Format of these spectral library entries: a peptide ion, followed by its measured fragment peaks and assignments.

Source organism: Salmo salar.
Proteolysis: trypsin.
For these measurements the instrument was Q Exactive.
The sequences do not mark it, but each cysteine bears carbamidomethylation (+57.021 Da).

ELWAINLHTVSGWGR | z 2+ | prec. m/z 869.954
159.091 999 imm W
175.119 486 y1
187.086 203
197.128 225
210.025 367
215.139 229 a2
259.139 158
284.124 79
296.196 157
330.177 196
331.142 320 internal SGW
355.159 85
371.209 169 internal LWA
411.201 806 b3-H2O
429.213 100 b3
475.241 51 y4
496.287 167
500.251 231 b4
524.285 432
536.305 47
562.272 196 y5
595.322 159 b5-H2O
620.324 64 y11++
636.330 56
643.311 50
661.345 95 y6
706.853 98
745.391 62 b13-H2O++
749.390 63
762.378 302 y7
765.355 184
788.408 59
826.453 71
852.471 80
899.447 525 y8
914.424 86
985.453 64
1012.527 256 y9
1025.472 66
1034.454 69
1087.605 54
1091.501 65
1100.492 204
1126.571 456 y10
1130.017 91
1229.582 57
1239.657 257 y11
1287.658 91
1310.682 197 y12
1412.699 77
Estimated confidence: 99%

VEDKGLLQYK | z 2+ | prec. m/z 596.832
167.034 253
197.044 253
201.123 763 a2
226.118 356
229.118 340 b2
244.129 250 internal DK
274.092 671
310.176 656 y2
314.207 77
347.167 132
412.181 98
420.225 206 y3-H2O
421.206 366 y3-NH3
425.263 211 y7++
438.235 259 y3
482.776 214 y8++
514.292 99
525.266 102
538.293 371 y9-H2O++
551.320 379 y4
562.818 161
610.355 56
638.359 107
642.349 137 b6
655.386 94
664.399 152 y5
704.398 62 y6-NH3
721.423 999 y6
755.430 167 b7
770.421 87
800.422 28
801.410 50
818.439 67
849.517 282 y7
866.472 67
883.475 95
930.507 69
946.543 28 y8-H2O
947.509 72 y8-NH3
964.543 473 y8
1010.556 24
1027.577 90
1041.432 21
1075.584 32 y9-H2O
1093.582 125 y9
1124.635 127
Estimated confidence: 99%

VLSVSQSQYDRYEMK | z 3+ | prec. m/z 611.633
159.113 407
169.133 43
182.081 97
185.165 999 a2
201.123 84 internal LS
210.025 188
213.160 306 b2
216.097 269 internal SQ
244.166 73
274.139 34 internal SVS
278.153 359 y2
282.180 160 b3-H2O
300.191 77 b3
303.130 41 internal SQS
318.114 22
341.218 409
355.070 30
368.145 33
384.185 22
389.182 34 y3-H2O
414.170 23
449.209 22
458.237 29
471.219 27
499.189 22
549.244 21
564.247 25
567.258 20
570.257 25 y4
598.259 27 internal YDRY
599.287 29
670.310 93
709.317 126
717.817 477 y11++
726.355 213 y5
757.345 92
767.855 95
810.869 438 y13++
841.386 42 y6
867.409 86 y14++
877.353 25
940.401 24
942.394 27
943.399 33
985.393 23
1004.445 248 y7
1073.432 34
1091.453 25
1115.487 65 y8-NH3
1129.489 74
1132.511 121 y8
1157.487 137
1201.522 28 y9-H2O
1202.520 79 y9-NH3
1219.537 367 y9
1256.555 27
1288.520 37
1306.549 35
1316.577 35
1343.582 174
1347.601 27 y10
1434.619 185 y11
1447.631 32
1474.651 43
Estimated confidence: 99%

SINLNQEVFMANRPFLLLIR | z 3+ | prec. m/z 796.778
155.118 43
173.128 999 a2
183.113 87 b2-H2O
200.139 266 internal IN-CO
201.123 360 b2
211.107 49
226.082 40
228.134 201 internal IN
243.108 83 internal NQ
271.176 39 y2-NH3
288.202 32 y2
297.155 39 b3-H2O
315.166 468 b3
325.152 34
339.167 29
342.177 46 internal NLN
355.123 34
369.214 26
372.151 82 internal NQE
400.257 34 a4
428.251 54 b4
453.210 18
454.195 25
470.236 20 internal NLNQ
471.220 38 internal NQEV
480.246 40
508.240 25
514.369 28 y4
525.268 24 b5-NH3
565.225 27
571.367 40 y9++
582.253 19
599.277 23
606.882 98 y10++
627.455 23 y5
643.022 22
672.403 140 y11++
745.935 362 y12++
746.438 371 y12++ isotope
859.992 394 y14++
871.575 254 y7
924.021 421 y15++
924.522 519 y15++ isotope
972.531 181 y16-NH3++
973.031 245 y16-NH3++ isotope
981.043 829 y16++
1038.085 464
1043.080 95
1086.593 220
1095.107 772
1100.580 68
1124.685 68 y9-NH3
1156.632 65
1157.137 140
1195.730 100 y10-NH3
1326.764 62 y11-NH3
1431.787 24
1473.838 93 y12-NH3
1572.917 27 y13-NH3
1573.901 32
1701.956 22 y14-NH3
1758.955 19
1786.995 23
1787.956 30
Estimated confidence: 99%

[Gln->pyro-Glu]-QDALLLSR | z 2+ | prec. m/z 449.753
158.092 59 y1-NH3
175.119 260 y1
199.180 84 internal LL-CO
227.175 47 internal LL
245.124 158 y2-NH3
252.097 57
262.151 438 y2
298.103 83 b3
340.196 39
357.223 70 y3-H2O
365.181 47
375.234 828 y3
383.192 212 a4
411.186 176 b4
470.307 37 y4-H2O
471.295 39 y4-NH3
488.318 999 y4
545.319 33
573.314 56
601.402 117 y5
672.442 34 y6
692.386 56
720.383 40
763.426 20
764.428 21
Estimated confidence: 99%